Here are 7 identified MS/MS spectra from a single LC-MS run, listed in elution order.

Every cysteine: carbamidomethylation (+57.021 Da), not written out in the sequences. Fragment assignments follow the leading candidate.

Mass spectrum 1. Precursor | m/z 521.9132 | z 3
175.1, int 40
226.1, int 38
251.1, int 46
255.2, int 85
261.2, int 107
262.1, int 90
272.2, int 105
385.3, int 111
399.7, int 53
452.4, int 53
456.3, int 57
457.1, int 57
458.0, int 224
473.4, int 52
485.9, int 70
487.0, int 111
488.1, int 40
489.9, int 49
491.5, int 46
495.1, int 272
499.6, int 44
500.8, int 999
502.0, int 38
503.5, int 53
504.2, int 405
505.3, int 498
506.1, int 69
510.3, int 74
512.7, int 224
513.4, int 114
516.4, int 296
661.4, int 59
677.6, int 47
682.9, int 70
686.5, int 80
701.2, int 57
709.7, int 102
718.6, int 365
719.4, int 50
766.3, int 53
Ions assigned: 261.2 [y2 +NK]; 766.3 [y6]; 452.4 [y7^2+ +H]; 682.9 [y11^2+]; 718.6 [y12^2+ +A]; 661.4 [b6]; 399.7 [b7^2+ +H]
Putative peptide: KANM(+31.99)LAHM(+15.99)ETQNK, very likely, 85% or something else, long shot, 15%
Precursor error: -0.2 ppm
Species: Escherichia coli

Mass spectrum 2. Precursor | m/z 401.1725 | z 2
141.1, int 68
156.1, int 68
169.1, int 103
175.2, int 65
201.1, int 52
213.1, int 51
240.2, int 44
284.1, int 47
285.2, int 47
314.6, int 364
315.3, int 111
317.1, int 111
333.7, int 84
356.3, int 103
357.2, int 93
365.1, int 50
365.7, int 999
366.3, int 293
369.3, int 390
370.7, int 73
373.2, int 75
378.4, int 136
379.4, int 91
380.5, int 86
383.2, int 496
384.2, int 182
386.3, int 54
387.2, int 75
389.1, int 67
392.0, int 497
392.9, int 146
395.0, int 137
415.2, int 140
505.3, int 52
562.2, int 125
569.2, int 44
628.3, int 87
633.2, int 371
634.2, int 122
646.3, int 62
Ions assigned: 156.1 [y1 +H]; 213.1 [y2 +G]; 284.1 [y3 +A]; 415.2 [y4 +M]; 562.2 [y5 +M(+15.99)]; 633.2 [y6 +A]; 317.1 [y6^2+]; 365.7 [y7^2+ +P]; 169.1 [b2 +AP]; 240.2 [b3 +A]; 387.2 [b4 +M(+15.99)]; 646.3 [b7 +MAG]; 628.3 [b7-H2O]; 141.1 [a2]; 392.0 [precursor-H2O^2+]; 634.2 [y6 13C]
Putative peptide: APAM(+15.99)MAGH, near certain, 98%
Precursor error: -0.6 ppm
Species: Escherichia coli

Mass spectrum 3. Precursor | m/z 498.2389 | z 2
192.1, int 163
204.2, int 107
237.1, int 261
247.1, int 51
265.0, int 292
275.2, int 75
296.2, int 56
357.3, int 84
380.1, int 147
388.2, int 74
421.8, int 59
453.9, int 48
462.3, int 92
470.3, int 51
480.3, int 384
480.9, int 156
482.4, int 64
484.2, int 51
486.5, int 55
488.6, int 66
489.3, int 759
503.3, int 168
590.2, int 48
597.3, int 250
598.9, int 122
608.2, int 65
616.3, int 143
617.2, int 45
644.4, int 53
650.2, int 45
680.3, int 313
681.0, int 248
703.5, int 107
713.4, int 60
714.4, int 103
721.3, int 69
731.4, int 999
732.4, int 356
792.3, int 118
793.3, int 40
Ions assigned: 204.2 [y2 +GK]; 275.2 [y3 +A]; 388.2 [y4 +L]; 503.3 [y5 +D]; 616.3 [y6 +L]; 731.4 [y7 +D]; 265.0 [b2 +M(+31.99)T]; 380.1 [b3 +D]; 608.2 [b5 +LD]; 721.3 [b6 +L]; 792.3 [b7 +A]; 713.4 [y7-H2O]; 714.4 [y7-NH3]; 357.3 [y7-H2O^2+]; 247.1 [b2-H2O]; 590.2 [b5-H2O]; 237.1 [a2]; 489.3 [precursor-H2O^2+]; 617.2 [y6 13C]; 732.4 [y7 13C]; 793.3 [b7 13C]
Putative peptide: M(+31.99)TDLDLAGK, very likely, 90%
Precursor error: -0.9 ppm
Species: Escherichia coli

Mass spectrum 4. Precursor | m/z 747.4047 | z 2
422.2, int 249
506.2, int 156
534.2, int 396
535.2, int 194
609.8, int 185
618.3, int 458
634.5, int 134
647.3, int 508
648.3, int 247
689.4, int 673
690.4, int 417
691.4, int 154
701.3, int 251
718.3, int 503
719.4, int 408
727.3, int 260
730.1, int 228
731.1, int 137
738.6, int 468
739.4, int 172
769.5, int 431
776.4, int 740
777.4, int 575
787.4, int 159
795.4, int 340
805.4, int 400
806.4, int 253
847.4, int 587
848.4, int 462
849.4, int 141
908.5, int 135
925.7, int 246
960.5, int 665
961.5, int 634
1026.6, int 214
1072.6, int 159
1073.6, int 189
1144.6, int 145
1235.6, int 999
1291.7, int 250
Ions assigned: 422.2 [y4]; 689.4 [y7 +PGI]; 776.4 [y8 +S]; 847.4 [y9 +A]; 960.5 [y10 +L]; 1073.6 [y11 +I]; 534.2 [b5]; 647.3 [b6 +L]; 718.3 [b7 +A]; 805.4 [b8 +S]; 1072.6 [b11 +PGI]; 787.4 [b8-H2O]; 506.2 [a5]; 738.6 [precursor-H2O^2+]; 648.3 [b6 13C]; 806.4 [b8 13C]
Putative peptide: M(+31.99)ISGILASPGIAFGK, very likely, 85% or something else, long shot, 15%
Precursor error: -0.7 ppm
Species: Escherichia coli

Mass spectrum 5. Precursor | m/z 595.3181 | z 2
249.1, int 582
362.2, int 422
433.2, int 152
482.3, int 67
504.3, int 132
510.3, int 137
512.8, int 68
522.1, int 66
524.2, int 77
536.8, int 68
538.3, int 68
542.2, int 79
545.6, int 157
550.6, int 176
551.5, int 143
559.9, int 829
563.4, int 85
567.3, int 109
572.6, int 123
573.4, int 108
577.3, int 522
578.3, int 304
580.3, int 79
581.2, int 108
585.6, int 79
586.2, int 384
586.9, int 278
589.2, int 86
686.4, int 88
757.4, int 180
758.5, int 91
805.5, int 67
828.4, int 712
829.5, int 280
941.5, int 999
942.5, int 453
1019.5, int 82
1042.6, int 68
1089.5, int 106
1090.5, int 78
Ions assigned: 249.1 [y2 +TE]; 362.2 [y3 +I]; 433.2 [y4 +A]; 504.3 [y5 +A]; 805.5 [y8 +STL]; 686.4 [b7]; 757.4 [b8 +A]; 828.4 [b9 +A]; 941.5 [b10 +I]; 1042.6 [b11 +T]; 586.2 [precursor-H2O^2+]; 758.5 [b8 13C]; 829.5 [b9 13C]; 942.5 [b10 13C]
Putative peptide: AALESTLAAITE, near certain, 99%
Precursor error: -1.8 ppm
Species: Escherichia coli

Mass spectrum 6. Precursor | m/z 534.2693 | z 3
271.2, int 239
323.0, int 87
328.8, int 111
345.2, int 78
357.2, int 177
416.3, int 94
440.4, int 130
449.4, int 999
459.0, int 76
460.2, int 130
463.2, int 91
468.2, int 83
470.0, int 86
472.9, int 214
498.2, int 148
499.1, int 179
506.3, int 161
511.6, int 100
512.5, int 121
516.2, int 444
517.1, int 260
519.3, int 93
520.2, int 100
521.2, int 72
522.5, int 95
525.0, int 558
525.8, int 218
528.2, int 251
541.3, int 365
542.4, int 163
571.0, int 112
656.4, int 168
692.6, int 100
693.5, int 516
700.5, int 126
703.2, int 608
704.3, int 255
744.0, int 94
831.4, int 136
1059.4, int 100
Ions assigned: 345.2 [y3 +GLR]; 541.3 [y5 +PV]; 656.4 [y6 +D]; 328.8 [y6^2+]; 449.4 [y8^2+ +QI]; 571.0 [y10^2+ +GW]; 460.2 [b4]; 703.2 [b6 +GW]; 831.4 [b7 +Q]; 416.3 [b7^2+]; 472.9 [b8^2+ +I]; 1059.4 [b9 +D]; 440.4 [y8-H2O^2+]; 499.1 [b5-H2O]; 271.2 [y5^2+ or y2-NH3]; 528.2 [precursor-H2O^3+]; 704.3 [b6 13C]
Putative peptide: ASDWGWQIDPVGLR with an M+1 precursor, near certain, 99%
Species: Escherichia coli

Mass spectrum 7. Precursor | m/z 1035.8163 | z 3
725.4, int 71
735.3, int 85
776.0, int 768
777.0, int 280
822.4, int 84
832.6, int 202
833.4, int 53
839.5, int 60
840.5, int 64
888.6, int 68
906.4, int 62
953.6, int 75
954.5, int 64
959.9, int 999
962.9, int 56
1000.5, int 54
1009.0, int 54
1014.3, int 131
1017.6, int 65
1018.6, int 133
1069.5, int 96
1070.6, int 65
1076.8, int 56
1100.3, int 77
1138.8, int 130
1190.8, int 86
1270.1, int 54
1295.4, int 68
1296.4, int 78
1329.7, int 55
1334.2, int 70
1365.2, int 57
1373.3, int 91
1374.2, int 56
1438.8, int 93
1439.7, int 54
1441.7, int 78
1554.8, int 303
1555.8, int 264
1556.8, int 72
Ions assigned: 735.3 [y6]; 822.4 [y7 +S]; 776.0 [y14^2+]; 832.6 [y15^2+ +I]; 1018.6 [y19^2+]; 906.4 [b8]; 1069.5 [b9 +Y]; 1441.7 [b13]; 1554.8 [b14 +I]; 1070.6 [b9 13C]; 1555.8 [b14 13C]
Putative peptide: WGSLYDALYGSDIIPQEGAM(+15.99)VSGYDPQR with an M+1 precursor, very likely, 90%
Species: Escherichia coli

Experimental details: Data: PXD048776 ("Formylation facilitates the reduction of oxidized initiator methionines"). The sample comes from Escherichia coli. In vitro reduction of oxidized formylated substrate by MsrA or MsrB; peptides analysed on a 30 cm C18 nanoLC column with an Easy nLC-1200 coupled to an Orbitrap Fusion Lumos, positive mode, data-dependent acquisition with CID ion-trap MS2. Recorded for this sample: method: C18 nanoLC, Orbitrap Fusion Lumos, positive mode, DDA CID. The peptides result from digestion with trypsin. Spectra were acquired by CID fragmentation. Fragment m/z values are accurate only to about 0.5.